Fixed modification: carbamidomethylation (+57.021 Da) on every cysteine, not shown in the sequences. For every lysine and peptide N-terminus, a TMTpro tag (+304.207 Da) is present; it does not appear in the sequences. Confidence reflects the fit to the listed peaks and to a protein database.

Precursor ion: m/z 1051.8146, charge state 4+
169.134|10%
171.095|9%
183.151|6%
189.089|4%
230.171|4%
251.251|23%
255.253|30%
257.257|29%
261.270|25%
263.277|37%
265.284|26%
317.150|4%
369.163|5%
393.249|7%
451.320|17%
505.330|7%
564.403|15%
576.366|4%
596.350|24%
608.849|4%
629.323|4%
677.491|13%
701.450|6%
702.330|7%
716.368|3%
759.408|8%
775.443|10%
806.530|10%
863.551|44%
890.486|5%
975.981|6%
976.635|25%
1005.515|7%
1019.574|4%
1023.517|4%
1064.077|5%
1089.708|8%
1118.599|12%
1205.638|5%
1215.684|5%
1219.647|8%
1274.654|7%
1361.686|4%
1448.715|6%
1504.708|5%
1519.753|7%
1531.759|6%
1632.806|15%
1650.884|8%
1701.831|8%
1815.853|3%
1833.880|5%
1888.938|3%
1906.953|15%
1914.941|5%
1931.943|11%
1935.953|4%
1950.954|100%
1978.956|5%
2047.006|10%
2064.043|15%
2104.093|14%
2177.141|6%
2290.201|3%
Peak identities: 596.350 (y5), 759.408 (y6 +Y), 1019.574 (y8 +FL), 1215.684 (y10 +PV), 1064.077 (y19++), 505.330 (b2 +TV), 701.450 (b4 +PV), 1205.638 (b9), 1274.654 (b10-H2O), 1361.686 (b11-H2O), 1448.715 (b12-H2O), 1519.753 (b13-H2O)
Likeliest peptide: TVPVSSNDTSSSALQEAVPLTSSTDPLPVFLYPPVQR
Assignment confidence: 0.90
Chemical formula: C181[13C]7H300N44[15N]2O62
Theoretical neutral mass: 4203.1912 Da
Backbone bonds with an ion: 8 of 36
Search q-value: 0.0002
Observed mass: 4203.229 Da
Residues whose order the peaks leave open: T1-V2, P3-V4, S5-T9, S10-V18, P19-L27, P28-V29, F30-L31, P33-R37
Probably co-isolated: VATAQDDITGDGTTSNVLIIGELLK [z=3] - 451.320 (y1), 564.403 (y2), 576.366 (b3), 677.491 (y3), 806.530 (y4), 863.551 (y5), 890.486 (b6), 976.635 (y6), 1005.515 (b7), 1118.599 (b8), 1219.647 (b9), 1950.954 (b17), 2064.043 (b18), 2290.201 (b20)

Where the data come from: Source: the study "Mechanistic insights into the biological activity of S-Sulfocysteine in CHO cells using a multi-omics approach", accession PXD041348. The sample was obtained from Cricetulus griseus. Enzymatic digestion was performed using trypsin. Run on timsTOF Pro.